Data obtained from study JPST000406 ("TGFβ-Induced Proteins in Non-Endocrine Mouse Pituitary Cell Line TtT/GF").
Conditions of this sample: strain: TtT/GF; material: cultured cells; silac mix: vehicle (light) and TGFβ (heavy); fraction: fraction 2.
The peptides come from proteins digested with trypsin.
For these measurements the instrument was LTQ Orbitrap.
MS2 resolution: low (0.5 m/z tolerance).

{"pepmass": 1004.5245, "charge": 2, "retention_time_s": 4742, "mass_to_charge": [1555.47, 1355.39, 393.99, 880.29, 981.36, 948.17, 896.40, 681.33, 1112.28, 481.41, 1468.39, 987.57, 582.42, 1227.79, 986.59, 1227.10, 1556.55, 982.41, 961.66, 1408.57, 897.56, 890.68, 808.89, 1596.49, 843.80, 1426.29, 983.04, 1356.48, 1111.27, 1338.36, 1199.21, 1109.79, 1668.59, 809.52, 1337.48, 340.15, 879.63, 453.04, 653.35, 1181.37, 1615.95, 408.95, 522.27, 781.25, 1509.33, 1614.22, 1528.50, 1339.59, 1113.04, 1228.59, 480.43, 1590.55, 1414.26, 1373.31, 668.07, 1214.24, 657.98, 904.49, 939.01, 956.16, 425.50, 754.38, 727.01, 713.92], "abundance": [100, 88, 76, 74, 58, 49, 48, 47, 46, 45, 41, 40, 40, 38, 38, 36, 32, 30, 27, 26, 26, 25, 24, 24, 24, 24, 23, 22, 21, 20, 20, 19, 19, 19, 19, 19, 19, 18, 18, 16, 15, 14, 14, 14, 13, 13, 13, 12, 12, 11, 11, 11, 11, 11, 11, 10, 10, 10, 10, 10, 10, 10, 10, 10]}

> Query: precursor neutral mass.
With 1.00728 as the proton mass, (m/z − 1.00728) × 2 = 2007.034 Da.

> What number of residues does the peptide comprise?
Length: 19 residues.

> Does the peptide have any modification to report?
Yes, the peptide bears a heavy SILAC label on K19.

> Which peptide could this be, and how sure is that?
IPEISIQDMTAQVTSPSGK(+6)
How sure: 0.99

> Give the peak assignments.
1555.47: y15, 1355.39: y13, 393.99: y4, 880.29: y9, 981.36: y10, 948.17: y18++, 896.40: b8, 681.33: y7, 1112.28: y11, 1468.39: y14, 582.42: y6, 1556.55: y15 M+1, 982.41: y10 M+1, 1408.57: b13-H2O, 897.56: b8 M+1, 1596.49: b15-H2O, 1356.48: y13 M+1, 1111.27: b10-NH3, 1338.36: y13-NH3, 1668.59: y16, 809.52: y8, 1337.48: y13-H2O, 340.15: b3, 453.04: b4, 653.35: b6, 1181.37: b11-H2O, 522.27: b5-H2O, 781.25: b7